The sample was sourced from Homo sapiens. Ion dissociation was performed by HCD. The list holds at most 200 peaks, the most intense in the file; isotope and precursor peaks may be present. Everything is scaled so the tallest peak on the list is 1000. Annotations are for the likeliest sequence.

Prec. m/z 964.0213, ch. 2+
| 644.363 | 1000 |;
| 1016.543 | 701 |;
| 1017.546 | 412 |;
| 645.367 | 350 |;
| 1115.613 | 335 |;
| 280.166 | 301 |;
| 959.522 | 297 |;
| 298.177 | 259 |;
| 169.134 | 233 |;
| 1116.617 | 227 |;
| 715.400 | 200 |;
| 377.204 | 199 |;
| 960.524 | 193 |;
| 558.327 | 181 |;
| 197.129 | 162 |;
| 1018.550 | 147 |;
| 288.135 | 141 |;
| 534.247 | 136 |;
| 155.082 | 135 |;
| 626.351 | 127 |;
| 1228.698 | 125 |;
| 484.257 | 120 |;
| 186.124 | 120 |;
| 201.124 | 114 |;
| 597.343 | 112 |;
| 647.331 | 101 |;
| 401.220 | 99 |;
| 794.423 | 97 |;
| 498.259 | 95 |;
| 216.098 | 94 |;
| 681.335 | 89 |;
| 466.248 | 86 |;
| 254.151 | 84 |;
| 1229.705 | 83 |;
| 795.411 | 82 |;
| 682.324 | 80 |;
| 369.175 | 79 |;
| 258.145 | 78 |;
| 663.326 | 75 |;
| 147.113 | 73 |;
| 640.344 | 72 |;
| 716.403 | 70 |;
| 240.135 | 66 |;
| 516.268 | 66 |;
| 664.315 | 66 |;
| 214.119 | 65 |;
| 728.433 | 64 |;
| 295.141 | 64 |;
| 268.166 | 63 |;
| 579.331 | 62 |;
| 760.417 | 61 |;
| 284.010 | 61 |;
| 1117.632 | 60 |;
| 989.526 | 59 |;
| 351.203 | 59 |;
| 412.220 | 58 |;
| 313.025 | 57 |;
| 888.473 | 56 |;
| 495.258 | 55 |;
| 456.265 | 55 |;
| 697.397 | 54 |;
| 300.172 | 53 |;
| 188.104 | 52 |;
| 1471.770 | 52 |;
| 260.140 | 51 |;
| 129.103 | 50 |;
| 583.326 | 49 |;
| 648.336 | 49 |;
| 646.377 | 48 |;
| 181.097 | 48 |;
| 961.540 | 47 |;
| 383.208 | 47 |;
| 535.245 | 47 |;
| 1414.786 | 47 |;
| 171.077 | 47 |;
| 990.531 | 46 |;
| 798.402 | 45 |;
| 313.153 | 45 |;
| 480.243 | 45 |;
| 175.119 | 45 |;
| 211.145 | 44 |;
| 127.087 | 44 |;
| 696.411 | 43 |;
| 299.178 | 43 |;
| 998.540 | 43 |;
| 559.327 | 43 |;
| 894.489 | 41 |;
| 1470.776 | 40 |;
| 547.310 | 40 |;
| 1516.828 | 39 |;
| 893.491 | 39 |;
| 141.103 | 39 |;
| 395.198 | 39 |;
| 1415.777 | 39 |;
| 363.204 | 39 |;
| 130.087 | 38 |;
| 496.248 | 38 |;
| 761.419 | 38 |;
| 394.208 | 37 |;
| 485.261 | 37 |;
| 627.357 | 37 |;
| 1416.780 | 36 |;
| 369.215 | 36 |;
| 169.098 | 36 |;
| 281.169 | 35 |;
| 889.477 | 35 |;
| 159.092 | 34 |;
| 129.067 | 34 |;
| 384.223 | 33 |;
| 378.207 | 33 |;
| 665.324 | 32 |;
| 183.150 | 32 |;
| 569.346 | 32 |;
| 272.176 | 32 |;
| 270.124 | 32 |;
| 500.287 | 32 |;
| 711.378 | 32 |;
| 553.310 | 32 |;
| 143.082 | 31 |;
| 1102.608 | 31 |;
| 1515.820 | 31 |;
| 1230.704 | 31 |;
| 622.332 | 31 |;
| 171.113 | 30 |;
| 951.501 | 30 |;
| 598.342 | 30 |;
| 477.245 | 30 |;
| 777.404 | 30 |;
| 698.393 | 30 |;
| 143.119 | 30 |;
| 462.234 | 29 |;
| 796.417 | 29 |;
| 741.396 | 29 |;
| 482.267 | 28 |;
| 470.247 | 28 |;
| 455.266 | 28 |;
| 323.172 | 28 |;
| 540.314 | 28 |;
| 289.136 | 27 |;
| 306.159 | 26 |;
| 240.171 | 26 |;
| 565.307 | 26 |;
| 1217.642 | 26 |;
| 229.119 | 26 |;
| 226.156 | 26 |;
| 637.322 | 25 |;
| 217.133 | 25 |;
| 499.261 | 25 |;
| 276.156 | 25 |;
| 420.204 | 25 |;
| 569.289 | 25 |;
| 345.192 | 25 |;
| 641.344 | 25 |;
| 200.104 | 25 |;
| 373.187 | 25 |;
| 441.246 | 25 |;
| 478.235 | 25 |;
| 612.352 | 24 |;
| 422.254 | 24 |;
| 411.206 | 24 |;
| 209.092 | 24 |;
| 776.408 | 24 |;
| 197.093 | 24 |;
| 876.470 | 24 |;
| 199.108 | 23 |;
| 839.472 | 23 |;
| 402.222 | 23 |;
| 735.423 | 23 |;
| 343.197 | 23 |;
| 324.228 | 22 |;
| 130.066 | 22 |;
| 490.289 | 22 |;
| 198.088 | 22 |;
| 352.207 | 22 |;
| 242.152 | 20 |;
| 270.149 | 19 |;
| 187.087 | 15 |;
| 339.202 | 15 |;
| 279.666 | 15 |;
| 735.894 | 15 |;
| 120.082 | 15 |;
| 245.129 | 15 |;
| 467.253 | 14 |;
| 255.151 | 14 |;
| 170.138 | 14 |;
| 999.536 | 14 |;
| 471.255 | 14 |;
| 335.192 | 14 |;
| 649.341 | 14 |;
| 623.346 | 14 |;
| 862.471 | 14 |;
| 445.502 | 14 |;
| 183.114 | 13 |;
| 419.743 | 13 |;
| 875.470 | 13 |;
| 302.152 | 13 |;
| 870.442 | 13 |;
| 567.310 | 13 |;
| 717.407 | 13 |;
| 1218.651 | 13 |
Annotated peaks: 147.113 -> y(1), 276.156 -> y(2), 377.204 -> y(3), 490.289 -> y(4), 547.310 -> y(5), 644.363 -> y(6), 715.400 -> y(7), 862.471 -> y(8), 959.522 -> y(9), 1016.543 -> y(10), 1115.613 -> y(11), 1228.698 -> y(12), 1414.786 -> y(13), 1515.820 -> y(14), 216.098 -> b(2), 313.153 -> b(3), 412.220 -> b(4), 129.103 -> y(1)-H2O, 130.087 -> y(1)-NH3, 258.145 -> y(2)-H2O, 626.351 -> y(6)-H2O, 998.540 -> y(10)-H2O, 198.088 -> b(2)-H2O, 295.141 -> b(3)-H2O, 394.208 -> b(4)-H2O, 395.198 -> b(4)-NH3, 495.258 -> b(5)-H2O, 681.335 -> b(6)-H2O, 682.324 -> b(6)-NH3, 794.423 -> b(7)-H2O, 795.411 -> b(7)-NH3, 893.491 -> b(8)-H2O, 951.501 -> b(9)-NH3, 188.104 -> a(2), 384.223 -> a(4), 127.087 -> int. GP-CO, 141.103 -> int. AP-CO, 143.119 -> int. GI-CO, 155.082 -> int. GP, 169.098 -> int. AP, 169.134 -> int. PV-CO, 171.113 -> int. GI, 181.097 -> int. TP-H2O, 183.114 -> int. VT-H2O, 197.129 -> int. PV, 199.108 -> int. TP, 201.124 -> int. VT, 217.133 -> int. PF-CO, 245.129 -> int. PF, 254.151 -> int. VGP, 260.140 -> int. TW-CO, 268.166 -> int. PGI, 270.124 -> int. TW-H2O, 272.176 -> int. WL-CO, 280.166 -> int. TPV-H2O, 288.135 -> int. TW, 298.177 -> int. TPV, 300.172 -> int. WL, 302.152 -> int. GPF, 339.202 -> int. APGI, 369.215 -> int. PGIT, 373.187 -> int. GPFA, 383.208 -> int. TWL-H2O, 401.220 -> int. TWL, 456.265 -> int. WLVG, 484.257 -> int. PVTW, 498.259 -> int. PGITE, 500.287 -> int. VTWL, 583.326 -> int. PFAPGI, 597.343 -> int. PVTWL, 696.411 -> int. PVTWLV, 120.082 -> F immonium, 159.092 -> W immonium, 170.138 -> int. PV-CO isotope, 281.169 -> int. TPV-H2O isotope, 289.136 -> int. TW isotope, 299.178 -> int. TPV isotope, 378.207 -> y(3) isotope, 402.222 -> int. TWL isotope, 485.261 -> int. PVTW isotope, 499.261 -> int. PGITE isotope, 598.342 -> int. PVTWL isotope, 627.357 -> y(6)-H2O isotope, 645.367 -> y(6) isotope, 716.403 -> y(7) isotope, 717.407 -> y(7) 2nd isotope, 796.417 -> b(7)-NH3 isotope, 894.489 -> b(8)-H2O isotope, 960.524 -> y(9) isotope, 999.536 -> y(10)-H2O isotope, 1017.546 -> y(10) isotope, 1018.550 -> y(10) 2nd isotope, 1116.617 -> y(11) isotope, 1229.705 -> y(12) isotope, 1230.704 -> y(12) 2nd isotope, 1516.828 -> y(14) isotope
Assignment: NTPVTWLVGPFAPGITEK, probability 99%
PTMs: none
Formula: C91H139N21O25
Precursor mass error: +1.5 ppm
Matched intensity: 69%
Protein match: Perilipin-3 (PLIN3, O60664)
Protein positions: 411-428
Taxon: Homo sapiens
Neutral mass: 1926.028 Da
Order taken from the database: N1-T2